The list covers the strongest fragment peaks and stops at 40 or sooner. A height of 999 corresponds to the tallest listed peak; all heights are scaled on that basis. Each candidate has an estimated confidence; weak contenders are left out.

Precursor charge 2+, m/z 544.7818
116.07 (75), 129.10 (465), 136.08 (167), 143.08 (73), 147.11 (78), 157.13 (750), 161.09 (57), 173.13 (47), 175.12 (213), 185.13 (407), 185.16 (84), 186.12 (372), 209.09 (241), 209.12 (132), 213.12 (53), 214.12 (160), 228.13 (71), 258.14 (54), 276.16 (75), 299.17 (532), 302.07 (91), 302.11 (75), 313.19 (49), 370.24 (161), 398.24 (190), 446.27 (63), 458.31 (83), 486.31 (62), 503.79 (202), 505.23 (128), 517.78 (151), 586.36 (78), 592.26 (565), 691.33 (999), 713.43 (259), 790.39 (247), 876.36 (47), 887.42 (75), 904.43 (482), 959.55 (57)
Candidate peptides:
#1 ALNVVSNDEK (99%)
Modifications: none | Precursor error: -1.7 ppm | Cleavages seen: 7 of 9 | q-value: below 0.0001 | Precursor neutral mass: 1087.549 Da | Residues whose order the peaks leave open: A1-L2, N7-D8
Ions assigned:
116.07 75 ?
129.10 465 y1-H2O
136.08 167 ?
143.08 73 ?
147.11 78 y1
157.13 750 a2
161.09 57 ?
173.13 47 ?
175.12 213 ?
185.13 407 b2
185.16 84 ?
186.12 372 NV-CO internal
209.09 241 ?
209.12 132 ?
213.12 53 ?
214.12 160 NV internal
228.13 71 LN internal
258.14 54 y2-H2O
276.16 75 y2
299.17 532 b3
302.07 91 ?
302.11 75 ?
313.19 49 NVV internal
370.24 161 a4
398.24 190 b4
446.27 63 ?
458.31 83 ?
486.31 62 ?
503.79 202 ?
505.23 128 y4
517.78 151 ?
586.36 78 ?
592.26 565 y5
691.33 999 y6
713.43 259 ?
790.39 247 y7
876.36 47 ?
887.42 75 ?
904.43 482 y8
959.55 57 ?

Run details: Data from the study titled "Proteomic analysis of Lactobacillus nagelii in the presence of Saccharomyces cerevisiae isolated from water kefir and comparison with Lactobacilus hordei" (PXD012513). Conditions of this sample: organism: Liquorilactobacillus hordei; strain: TMW 1.1822; material: whole culture cells; treatment: none (single culture); time: 10 hour; medium: water kefir medium. Proteins were digested with trypsin. Instrument = Q Exactive HF; fragmentation = HCD.